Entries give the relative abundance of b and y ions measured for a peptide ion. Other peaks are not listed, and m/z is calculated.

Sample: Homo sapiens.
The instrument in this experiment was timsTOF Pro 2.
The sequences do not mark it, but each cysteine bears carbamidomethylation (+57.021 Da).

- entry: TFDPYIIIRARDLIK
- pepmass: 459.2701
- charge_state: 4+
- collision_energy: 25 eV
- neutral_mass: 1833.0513
549.361 = 68 y9 2+
605.903 = 55 y10 2+
687.435 = 100 y11 2+
735.961 = 49 y12 2+
793.475 = 44 y13 2+

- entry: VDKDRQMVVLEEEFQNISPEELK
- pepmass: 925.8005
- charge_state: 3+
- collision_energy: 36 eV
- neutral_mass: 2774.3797
260.197 = 90 y2
458.225 = 40 b4
486.750 = 43 b8 2+
529.280 = 52 y9 2+
536.284 = 100 b9 2+
592.826 = 92 b10 2+
614.326 = 63 b5
615.335 = 48 y5
657.348 = 42 b11 2+
702.367 = 74 y6
721.869 = 49 b12 2+
742.384 = 62 b6
786.390 = 85 b13 2+
815.451 = 46 y7
859.925 = 77 b14 2+
923.954 = 46 b15 2+
929.494 = 35 y8
972.493 = 37 b8
980.975 = 58 b16 2+
1037.517 = 63 b17 2+
1057.552 = 45 y9
1071.562 = 32 b9
1081.033 = 47 b18 2+
1081.538 = 52 y18 2+
1204.621 = 19 y10
1258.602 = 63 b21 2+
1313.688 = 29 b11
1315.144 = 44 b22 2+
1333.663 = 59 y11
1462.706 = 52 y12
1571.773 = 6 b13

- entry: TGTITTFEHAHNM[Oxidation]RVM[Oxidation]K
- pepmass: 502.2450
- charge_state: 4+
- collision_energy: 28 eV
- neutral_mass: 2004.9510
373.208 = 26 b4
509.750 = 55 y8 2+
578.279 = 50 y9 2+
642.800 = 28 y10 2+
696.353 = 100 y5
716.335 = 42 y11 2+
766.858 = 49 y12 2+
810.396 = 36 y6
817.382 = 9 y13 2+
873.924 = 56 y14 2+
947.455 = 20 y7

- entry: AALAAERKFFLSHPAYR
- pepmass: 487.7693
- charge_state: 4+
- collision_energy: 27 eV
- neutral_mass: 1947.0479
256.166 = 37 b3
422.227 = 41 y7 2+
553.311 = 40 b10 2+
730.363 = 29 y6
775.915 = 100 y12 2+
811.434 = 43 y13 2+
843.447 = 40 y7
846.952 = 44 y14 2+
990.516 = 25 y8

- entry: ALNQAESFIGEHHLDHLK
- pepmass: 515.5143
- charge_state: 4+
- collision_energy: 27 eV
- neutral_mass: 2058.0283
260.197 = 57 y2
397.256 = 23 y3
427.230 = 42 b4
450.246 = 55 y7 2+
512.283 = 100 y4
543.278 = 38 y9 2+
599.820 = 53 y10 2+
627.310 = 42 b6
673.354 = 53 y11 2+
714.342 = 34 b7
716.870 = 84 y12 2+
762.426 = 59 y6
781.392 = 41 y13 2+
816.910 = 48 y14 2+
956.969 = 5 b17 2+
1085.549 = 28 y9
1198.633 = 11 y10

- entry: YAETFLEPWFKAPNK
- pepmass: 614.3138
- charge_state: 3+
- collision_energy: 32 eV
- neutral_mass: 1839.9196
358.208 = 30 y3
364.150 = 39 b3
429.246 = 34 y4
465.198 = 35 b4
494.274 = 38 y8 2+
557.341 = 56 y5
558.795 = 57 y9 2+
612.266 = 42 b5
615.338 = 100 y10 2+
688.872 = 14 y11 2+
704.409 = 16 y6
725.350 = 22 b6
739.396 = 82 y12 2+
803.917 = 62 y13 2+
839.435 = 28 y14 2+
890.488 = 24 y7
987.541 = 35 y8
1116.584 = 36 y9
1229.668 = 27 y10

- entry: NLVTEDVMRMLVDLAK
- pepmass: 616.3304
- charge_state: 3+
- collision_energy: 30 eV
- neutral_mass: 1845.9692
218.150 = 4 y2
228.134 = 10 b2
327.203 = 19 b3
331.234 = 8 y3
428.250 = 2 b4
446.261 = 3 y4
473.281 = 4 y8 2+
529.769 = 3 b9 2+
538.801 = 4 y9 2+
545.329 = 7 y5
557.293 = 1 b5
588.336 = 8 y10 2+
595.289 = 3 b10 2+
645.849 = 5 y11 2+
658.413 = 2 y6
672.320 = 3 b6
701.365 = 4 b12 2+
710.370 = 17 y12 2+
760.894 = 60 y13 2+
789.454 = 2 y7
810.428 = 100 y14 2+
815.421 = 2 b14 2+
866.970 = 5 y15 2+
945.555 = 3 y8
1076.595 = 4 y9
1189.570 = 3 b10
1290.691 = 2 y11
1401.723 = 1 b12
1520.781 = 2 y13